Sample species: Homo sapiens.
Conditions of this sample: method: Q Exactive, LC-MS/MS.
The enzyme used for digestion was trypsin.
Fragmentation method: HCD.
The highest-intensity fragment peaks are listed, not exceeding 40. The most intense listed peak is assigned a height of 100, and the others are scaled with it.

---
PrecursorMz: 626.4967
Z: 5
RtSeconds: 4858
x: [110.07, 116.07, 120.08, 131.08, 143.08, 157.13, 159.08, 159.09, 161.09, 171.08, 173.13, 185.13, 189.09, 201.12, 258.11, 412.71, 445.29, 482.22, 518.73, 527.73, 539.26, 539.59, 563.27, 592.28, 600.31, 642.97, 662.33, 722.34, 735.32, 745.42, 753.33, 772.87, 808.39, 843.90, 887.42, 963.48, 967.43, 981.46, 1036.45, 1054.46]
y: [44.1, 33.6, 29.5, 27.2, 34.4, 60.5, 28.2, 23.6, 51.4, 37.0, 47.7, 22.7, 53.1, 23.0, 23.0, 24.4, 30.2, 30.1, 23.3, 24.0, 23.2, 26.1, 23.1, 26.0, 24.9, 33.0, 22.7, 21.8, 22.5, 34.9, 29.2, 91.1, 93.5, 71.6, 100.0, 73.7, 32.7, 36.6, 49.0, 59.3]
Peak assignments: 110.07 imm(H) | 131.08 SA-28 internal | 143.08 AA internal | 157.13 a2 | 159.08 SA internal | 159.09 imm(W) | 161.09 ST-28 internal | 171.08 ST-18 internal | 173.13 SL-28 internal | 185.13 b2 | 189.09 ST internal | 201.12 SL internal | 445.29 y4 | 482.22 b4 | 518.73 b10-18^2 | 527.73 b10^2 | 539.26 y15^3 | 539.59 y15^3 M+1 | 600.31 y11^2 | 722.34 y13^2 | 735.32 b7-18 | 745.42 y7 | 753.33 b7 | 772.87 y14^2 | 808.39 y15^2 | 843.90 y16^2 | 887.42 y17^2 | 963.48 y9 | 967.43 b9 | 981.46 y19^2 | 1036.45 b10-18 | 1054.46 b10
Candidate sequences:
  ALC[+57.0215]HPSSVDSLSTSAATEDHVSMGGWAARK | 99%
Mods: carbamidomethylation on C3; Elemental formula: C130H206N40O46S2; Calculated monoisotopic mass: 3127.4451 Da; Precursor error: +0.6 ppm; Share of listed intensity explained: 86%; Taxon: Homo sapiens; Residues the ladder does not order: A1-L2, C3-H4, P5-S7, V8-D9, S12-T13, E18-D19, H20-V21, S22-M23, G24-W26, A27-K30